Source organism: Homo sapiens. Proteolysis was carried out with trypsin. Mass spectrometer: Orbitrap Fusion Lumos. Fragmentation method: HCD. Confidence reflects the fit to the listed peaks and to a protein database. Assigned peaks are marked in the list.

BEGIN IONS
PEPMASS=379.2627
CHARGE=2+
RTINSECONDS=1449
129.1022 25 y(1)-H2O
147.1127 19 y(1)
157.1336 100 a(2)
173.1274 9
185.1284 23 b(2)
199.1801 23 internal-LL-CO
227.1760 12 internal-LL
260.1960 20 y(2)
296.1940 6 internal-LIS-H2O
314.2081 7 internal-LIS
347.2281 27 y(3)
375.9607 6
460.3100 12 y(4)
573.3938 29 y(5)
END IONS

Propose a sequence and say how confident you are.
1. ALLISLK - 98%